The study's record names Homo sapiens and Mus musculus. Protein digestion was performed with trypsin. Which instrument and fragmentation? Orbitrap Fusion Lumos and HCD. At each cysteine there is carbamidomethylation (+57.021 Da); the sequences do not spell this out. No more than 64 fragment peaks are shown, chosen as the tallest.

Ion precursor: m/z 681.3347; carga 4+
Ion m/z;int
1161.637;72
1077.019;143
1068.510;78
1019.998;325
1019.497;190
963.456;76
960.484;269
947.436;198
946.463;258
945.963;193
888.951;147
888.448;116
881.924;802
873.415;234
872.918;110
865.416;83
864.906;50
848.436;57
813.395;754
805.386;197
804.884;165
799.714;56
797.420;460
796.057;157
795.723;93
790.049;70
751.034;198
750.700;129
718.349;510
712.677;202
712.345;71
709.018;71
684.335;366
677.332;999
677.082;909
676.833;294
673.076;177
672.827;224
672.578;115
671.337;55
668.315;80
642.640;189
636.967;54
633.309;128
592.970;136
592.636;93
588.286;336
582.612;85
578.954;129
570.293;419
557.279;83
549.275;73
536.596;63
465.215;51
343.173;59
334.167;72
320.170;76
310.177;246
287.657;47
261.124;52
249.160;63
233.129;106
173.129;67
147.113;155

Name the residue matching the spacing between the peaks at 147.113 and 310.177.
It works out to 163.064, which fits tyrosine (Y) (residue mass 163.063).

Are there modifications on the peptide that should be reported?
No, none.

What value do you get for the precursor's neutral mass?
2721.310 Da, obtained as 4 × (m/z − 1.00728).

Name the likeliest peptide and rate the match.
QARNSQFDFLRFDHYLNPYYK
Posterior probability: 99%

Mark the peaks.
y1 147.113, internal PY-28 233.129, internal PY 261.124, y2 310.177, b6-18^2 334.167, b6^2 343.173, b8-18^2 465.215, y8^2 549.275, b5 557.279, y4 570.293, b14^3 588.286, y13^3 592.636, y13^3 iso1 592.970, b15^3 642.640, b6-17 668.315, prec-18^4 676.833, prec-17^4 677.082, prec-17^4 iso1 677.332, y5 684.335, b17^3 718.349, b18^3 750.700, b18^3 iso1 751.034, y6 797.420, b13-17^2 804.884, b13-17^2 iso1 805.386, b13^2 813.395, y20^3 865.416, b14-18^2 872.918, b14-17^2 873.415, b14^2 881.924, y13^2 888.448, y13^2 iso1 888.951, y14^2 945.963, y14^2 iso1 946.463, b8 947.436, y7 960.484, b15^2 963.456, y15^2 1019.497, b16^2 1019.998, b17-17^2 1068.510, b17^2 1077.019